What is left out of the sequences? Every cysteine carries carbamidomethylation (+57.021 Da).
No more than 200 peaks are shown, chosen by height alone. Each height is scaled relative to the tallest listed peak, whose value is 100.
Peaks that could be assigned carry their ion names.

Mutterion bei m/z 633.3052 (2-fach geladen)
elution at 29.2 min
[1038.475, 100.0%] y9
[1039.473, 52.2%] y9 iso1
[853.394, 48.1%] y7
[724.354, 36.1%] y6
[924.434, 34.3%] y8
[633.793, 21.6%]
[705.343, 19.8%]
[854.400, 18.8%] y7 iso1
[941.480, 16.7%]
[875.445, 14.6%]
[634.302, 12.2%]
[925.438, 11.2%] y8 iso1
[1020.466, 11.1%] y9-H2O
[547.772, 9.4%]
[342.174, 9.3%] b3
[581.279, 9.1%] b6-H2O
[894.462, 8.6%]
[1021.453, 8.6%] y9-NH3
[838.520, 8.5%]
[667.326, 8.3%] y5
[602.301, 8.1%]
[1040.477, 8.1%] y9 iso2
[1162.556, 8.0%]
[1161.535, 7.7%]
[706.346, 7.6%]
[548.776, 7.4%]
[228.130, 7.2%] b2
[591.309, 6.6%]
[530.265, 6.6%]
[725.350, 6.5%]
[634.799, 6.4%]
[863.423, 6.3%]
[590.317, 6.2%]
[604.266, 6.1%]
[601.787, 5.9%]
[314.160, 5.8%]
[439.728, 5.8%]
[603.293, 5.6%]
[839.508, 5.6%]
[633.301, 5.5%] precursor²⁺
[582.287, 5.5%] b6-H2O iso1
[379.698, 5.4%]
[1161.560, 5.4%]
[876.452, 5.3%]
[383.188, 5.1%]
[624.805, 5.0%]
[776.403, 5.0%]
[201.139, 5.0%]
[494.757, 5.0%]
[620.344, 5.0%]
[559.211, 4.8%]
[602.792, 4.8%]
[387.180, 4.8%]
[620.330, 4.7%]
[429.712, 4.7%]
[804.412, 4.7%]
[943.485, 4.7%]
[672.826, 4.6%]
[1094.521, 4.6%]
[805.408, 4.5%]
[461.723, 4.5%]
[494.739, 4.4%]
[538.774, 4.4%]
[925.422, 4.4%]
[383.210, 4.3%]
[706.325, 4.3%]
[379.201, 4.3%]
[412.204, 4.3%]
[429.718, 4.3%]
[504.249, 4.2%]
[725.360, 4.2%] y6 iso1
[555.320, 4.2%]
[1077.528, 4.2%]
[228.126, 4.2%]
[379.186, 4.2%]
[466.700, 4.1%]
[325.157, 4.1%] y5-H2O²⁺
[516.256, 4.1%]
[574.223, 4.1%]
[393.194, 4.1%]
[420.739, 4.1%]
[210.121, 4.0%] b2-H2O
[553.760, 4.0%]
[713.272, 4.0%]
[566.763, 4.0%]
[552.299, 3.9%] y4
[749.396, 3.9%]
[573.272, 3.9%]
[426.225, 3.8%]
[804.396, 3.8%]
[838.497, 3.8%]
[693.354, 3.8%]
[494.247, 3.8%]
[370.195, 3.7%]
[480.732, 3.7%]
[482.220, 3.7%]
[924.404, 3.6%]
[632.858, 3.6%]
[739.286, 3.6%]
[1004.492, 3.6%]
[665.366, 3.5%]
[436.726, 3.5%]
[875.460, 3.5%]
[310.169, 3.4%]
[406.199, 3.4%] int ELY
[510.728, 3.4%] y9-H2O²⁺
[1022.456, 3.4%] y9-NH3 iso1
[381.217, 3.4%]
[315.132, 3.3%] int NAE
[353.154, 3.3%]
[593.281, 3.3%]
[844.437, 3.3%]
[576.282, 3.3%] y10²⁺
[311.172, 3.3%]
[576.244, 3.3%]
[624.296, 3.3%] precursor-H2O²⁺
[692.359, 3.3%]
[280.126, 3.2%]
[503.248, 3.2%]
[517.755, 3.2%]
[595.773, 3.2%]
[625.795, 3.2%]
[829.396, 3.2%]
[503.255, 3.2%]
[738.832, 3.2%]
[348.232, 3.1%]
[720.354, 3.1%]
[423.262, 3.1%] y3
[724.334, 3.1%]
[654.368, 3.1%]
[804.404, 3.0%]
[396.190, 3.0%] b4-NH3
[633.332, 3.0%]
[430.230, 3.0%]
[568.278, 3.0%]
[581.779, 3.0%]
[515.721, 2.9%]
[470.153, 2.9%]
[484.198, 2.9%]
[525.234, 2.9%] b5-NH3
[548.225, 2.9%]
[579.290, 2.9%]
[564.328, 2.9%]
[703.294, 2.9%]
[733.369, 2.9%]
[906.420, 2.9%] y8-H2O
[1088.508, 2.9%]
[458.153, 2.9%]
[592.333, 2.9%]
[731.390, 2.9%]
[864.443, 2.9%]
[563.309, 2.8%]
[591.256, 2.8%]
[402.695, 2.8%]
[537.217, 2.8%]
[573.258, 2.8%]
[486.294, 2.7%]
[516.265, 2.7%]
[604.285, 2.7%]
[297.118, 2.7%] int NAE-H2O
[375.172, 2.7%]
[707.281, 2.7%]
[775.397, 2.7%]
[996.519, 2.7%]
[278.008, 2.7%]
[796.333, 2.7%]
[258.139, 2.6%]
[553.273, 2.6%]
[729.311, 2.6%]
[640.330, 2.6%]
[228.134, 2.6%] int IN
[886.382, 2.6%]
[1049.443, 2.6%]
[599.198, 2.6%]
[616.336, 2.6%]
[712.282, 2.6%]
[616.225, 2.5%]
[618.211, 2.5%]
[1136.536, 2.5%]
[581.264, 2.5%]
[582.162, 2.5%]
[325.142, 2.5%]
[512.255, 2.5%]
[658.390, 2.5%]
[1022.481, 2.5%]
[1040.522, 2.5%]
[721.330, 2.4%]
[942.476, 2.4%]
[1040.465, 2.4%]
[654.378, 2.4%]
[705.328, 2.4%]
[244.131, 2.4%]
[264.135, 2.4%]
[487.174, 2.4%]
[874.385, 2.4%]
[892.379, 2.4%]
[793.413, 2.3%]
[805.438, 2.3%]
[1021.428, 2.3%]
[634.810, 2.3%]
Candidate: NINAEGDELYK
Reliability: 99%
Mods: none; Molecular formula: C54H84N14O21; Error: +1.8 ppm; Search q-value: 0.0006; Source protein: Tetratricopeptide repeat protein (NEF87_002794, A0ABY6HSM3)

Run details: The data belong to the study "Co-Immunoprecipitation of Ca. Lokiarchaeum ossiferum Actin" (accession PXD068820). Taxon: Candidatus Lokiarchaeum ossiferum. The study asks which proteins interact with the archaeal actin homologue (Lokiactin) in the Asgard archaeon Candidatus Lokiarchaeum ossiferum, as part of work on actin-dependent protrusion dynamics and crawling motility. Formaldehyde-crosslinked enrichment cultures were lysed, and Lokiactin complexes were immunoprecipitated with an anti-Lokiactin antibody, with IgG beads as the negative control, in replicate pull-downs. Proteins were proteolysed with trypsin. Spectra from timsTOF HT.